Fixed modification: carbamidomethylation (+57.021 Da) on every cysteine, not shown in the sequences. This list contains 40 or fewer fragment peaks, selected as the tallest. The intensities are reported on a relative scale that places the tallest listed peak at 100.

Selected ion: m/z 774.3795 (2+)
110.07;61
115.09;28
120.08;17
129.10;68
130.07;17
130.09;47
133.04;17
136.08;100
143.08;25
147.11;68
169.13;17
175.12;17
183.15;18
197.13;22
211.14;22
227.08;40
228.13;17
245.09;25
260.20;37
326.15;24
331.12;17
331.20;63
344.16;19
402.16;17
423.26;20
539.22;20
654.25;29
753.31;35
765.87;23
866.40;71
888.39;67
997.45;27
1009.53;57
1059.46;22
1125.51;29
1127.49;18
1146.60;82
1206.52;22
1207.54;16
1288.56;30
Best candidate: DSQAHDVLMQYLK 99%
Mods: none
Molecular formula: C67H106N18O22S
Mass error: -0.3 ppm
Matched intensity: 61%
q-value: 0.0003
Source protein: 40S ribosomal protein S12 (NEMVEDRAFT_v1g171532, A7SK96)
Position in protein: 124-136
Species: Nematostella vectensis
Precursor neutral mass: 1546.744 Da
Stretches of unproven order: D1-Q3
Peaks accounted for: immonium Y at 136.08, y9 at 1146.60, b8 at 866.40, y1 at 147.11, y1-H2O at 129.10, immonium H at 110.07, y8 at 1009.53, y1-NH3 at 130.09, y2 at 260.20, b7 at 753.31, b11 at 1288.56, b6 at 654.25, b10 at 1125.51, b9 at 997.45, prec-NH3^2+ at 765.87, y3 at 423.26, b5 at 539.22, b3 at 331.12, b4 at 402.16

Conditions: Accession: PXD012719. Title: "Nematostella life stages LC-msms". Derived from Nematostella vectensis. Peptides were produced with trypsin as the protease. These spectra were measured on Q Exactive. The software merged each recognised isotope cluster into one peak at charge 1.